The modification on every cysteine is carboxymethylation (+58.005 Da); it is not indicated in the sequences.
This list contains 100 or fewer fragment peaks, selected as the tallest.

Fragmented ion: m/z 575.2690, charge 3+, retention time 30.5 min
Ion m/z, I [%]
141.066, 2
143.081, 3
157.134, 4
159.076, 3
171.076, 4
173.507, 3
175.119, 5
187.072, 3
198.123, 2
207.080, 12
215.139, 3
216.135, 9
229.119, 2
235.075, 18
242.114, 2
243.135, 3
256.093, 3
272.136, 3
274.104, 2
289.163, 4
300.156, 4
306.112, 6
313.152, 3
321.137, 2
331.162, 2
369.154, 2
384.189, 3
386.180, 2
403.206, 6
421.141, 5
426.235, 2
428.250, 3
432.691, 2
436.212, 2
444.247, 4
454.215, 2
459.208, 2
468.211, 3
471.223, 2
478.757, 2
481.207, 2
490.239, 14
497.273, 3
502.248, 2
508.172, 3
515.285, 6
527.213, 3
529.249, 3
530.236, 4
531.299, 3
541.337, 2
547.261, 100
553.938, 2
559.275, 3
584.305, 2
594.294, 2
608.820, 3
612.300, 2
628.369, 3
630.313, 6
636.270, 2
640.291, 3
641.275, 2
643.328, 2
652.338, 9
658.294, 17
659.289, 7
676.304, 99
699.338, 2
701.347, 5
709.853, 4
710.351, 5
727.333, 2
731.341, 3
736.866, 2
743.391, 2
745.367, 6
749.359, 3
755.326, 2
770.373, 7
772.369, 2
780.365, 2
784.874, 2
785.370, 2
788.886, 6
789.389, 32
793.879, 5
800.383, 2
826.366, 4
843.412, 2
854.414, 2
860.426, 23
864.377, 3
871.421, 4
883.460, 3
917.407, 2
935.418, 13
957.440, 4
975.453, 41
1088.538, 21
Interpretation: M[Oxidation]SADSKIDALEGSNNR [0.99]
Backbone bonds with an ion: 15 of 15; Source protein: Paramyosin (MEDL_24660, A0A8S3RM96); Residues: 169-184; Organism: Mytilus edulis; Precursor neutral mass: 1722.785 Da
Ion assignments: 175.119 (y1 +R) | 289.163 (y2 +N) | 403.206 (y3 +N) | 490.239 (y4 +S) | 547.261 (y5 +G) | 676.304 (y6 +E) | 789.389 (y7 +L) | 860.426 (y8 +A) | 975.453 (y9 +D) | 1088.538 (y10 +I) | 608.820 (y11²⁺ +K) | 652.338 (y12²⁺ +S) | 709.853 (y13²⁺ +D) | 745.367 (y14²⁺ +A) | 788.886 (y15²⁺ +S) | 235.075 (b2 +M[Oxidation]S) | 306.112 (b3 +A) | 421.141 (b4 +D) | 508.172 (b5 +S) | 636.270 (b6 +K) | 749.359 (b7 +I) | 864.377 (b8 +D) | 432.691 (b8²⁺) | 935.418 (b9 +A) | 468.211 (b9²⁺) | 272.136 (y2-NH3) | 386.180 (y3-NH3) | 529.249 (y5-H2O) | 530.236 (y5-NH3) | 658.294 (y6-H2O) | 772.369 (y7-NH3) | 957.440 (y9-H2O) | 643.328 (y12-H2O²⁺) | 780.365 (y15-NH3²⁺) | 171.076 (b2-CH4SO) | 242.114 (b3-CH4SO) | 731.341 (b7-H2O) | 800.383 (b8-CH4SO) | 871.421 (b9-CH4SO) | 917.407 (b9-H2O) | 459.208 (b9-H2O²⁺) | 207.080 (a2) | 553.938 (parent-CH4SO³⁺) | 141.066 (internal SA-H2O) | 159.076 (internal SA) | 187.072 (internal AD) | 198.123 (internal SK-H2O) | 215.139 (internal LE-CO) | 216.135 (internal SK) | 229.119 (internal ID) | 243.135 (internal LE) | 256.093 (internal SAD-H2O) | 274.104 (internal SAD) | 300.156 (internal IDA) | 313.152 (internal DSK-H2O) | 331.162 (internal DSK) | 428.250 (internal KIDA) | 444.247 (internal DSKI) | 710.351 (y13²⁺ isotope)

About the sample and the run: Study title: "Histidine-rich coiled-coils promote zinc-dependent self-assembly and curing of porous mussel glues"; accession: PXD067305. Sampled organism(s): Mytilus edulis. The digest was prepared with trypsin. Analysis was carried out on Orbitrap Fusion.